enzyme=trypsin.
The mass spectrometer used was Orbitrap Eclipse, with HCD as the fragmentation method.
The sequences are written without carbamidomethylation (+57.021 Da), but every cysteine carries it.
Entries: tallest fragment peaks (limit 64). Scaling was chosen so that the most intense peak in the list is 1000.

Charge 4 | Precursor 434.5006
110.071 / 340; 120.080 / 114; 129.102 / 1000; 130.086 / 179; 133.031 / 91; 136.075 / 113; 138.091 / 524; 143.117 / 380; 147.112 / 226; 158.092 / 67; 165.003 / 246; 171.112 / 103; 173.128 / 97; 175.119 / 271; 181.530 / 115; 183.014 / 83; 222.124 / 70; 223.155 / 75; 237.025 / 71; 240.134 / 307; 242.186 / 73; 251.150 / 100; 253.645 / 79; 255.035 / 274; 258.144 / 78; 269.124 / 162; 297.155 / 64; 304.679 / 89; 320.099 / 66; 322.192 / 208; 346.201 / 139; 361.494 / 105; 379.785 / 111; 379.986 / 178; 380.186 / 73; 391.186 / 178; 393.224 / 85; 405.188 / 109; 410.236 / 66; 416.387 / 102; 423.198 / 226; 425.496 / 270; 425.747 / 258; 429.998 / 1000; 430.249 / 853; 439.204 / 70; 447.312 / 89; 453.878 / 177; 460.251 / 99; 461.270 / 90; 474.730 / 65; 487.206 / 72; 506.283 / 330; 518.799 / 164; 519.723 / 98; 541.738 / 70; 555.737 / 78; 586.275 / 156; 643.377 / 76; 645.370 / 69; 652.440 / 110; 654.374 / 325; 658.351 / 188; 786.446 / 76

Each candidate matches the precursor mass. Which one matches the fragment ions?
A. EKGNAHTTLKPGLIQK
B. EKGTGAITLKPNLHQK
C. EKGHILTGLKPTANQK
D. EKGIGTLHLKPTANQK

D. The number of matched b and y ions is 3 for A, 3 for B, 6 for C and 9 for D.

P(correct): 99%
Identified fragments: y_1 = 147.112, y_2++ = 138.091, y_4 = 460.251, y_6 = 658.351, y_7 = 786.446, y_9++ = 518.799, y_9+++ = 346.201, y_12++ = 654.374, b_2 = 258.144, y_1-H2O = 129.102, y_1-NH3 = 130.086, y_12-H2O++ = 645.370, b_2-H2O = 240.134, b_3-H2O = 297.155, b_4-H2O = 410.236, precursor-H2O++++ = 429.998, precursor-NH3++++ = 430.249, H immonium = 110.071